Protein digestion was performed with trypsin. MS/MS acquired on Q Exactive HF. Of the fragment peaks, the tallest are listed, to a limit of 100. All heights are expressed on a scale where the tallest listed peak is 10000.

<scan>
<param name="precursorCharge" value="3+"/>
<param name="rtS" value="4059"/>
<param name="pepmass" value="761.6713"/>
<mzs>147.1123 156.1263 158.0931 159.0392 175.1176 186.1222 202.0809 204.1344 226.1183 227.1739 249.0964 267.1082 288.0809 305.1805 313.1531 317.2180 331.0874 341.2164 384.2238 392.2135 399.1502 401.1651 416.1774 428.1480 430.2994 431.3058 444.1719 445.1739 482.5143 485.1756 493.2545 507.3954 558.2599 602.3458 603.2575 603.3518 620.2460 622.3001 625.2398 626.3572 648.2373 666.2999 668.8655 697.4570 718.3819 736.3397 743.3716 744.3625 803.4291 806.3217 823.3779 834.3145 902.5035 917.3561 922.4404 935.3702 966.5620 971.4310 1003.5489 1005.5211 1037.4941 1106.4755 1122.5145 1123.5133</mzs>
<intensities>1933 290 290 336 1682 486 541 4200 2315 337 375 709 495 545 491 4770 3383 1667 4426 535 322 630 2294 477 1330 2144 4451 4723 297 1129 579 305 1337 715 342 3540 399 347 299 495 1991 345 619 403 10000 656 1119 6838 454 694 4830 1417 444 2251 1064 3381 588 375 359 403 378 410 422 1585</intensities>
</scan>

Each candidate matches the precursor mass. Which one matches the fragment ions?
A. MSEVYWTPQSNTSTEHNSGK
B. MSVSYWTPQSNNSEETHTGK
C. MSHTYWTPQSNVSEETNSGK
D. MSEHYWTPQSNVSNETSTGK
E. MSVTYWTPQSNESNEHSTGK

It's D: MSEHYWTPQSNVSNETSTGK. The number of matched b and y ions is 3 for A, 4 for B, 4 for C, 14 for D and 4 for E.

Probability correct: 99%
Peak labels: y8 (823.3779); y2 (204.1344); b7 (935.3702); b7-H2O (917.3561); b5 (648.2373); y1 (147.1123); y11 (1123.5133); b6 (834.3145); b4 (485.1756); y9 (922.4404); a6 (806.3217); y7 (736.3397); y5 (493.2545); y3 (305.1805); y4 (392.2135); y2-H2O (186.1222); y11-NH3 (1106.4755); a5 (620.2460); y6 (622.3001); y13-NH3^2 (666.2999)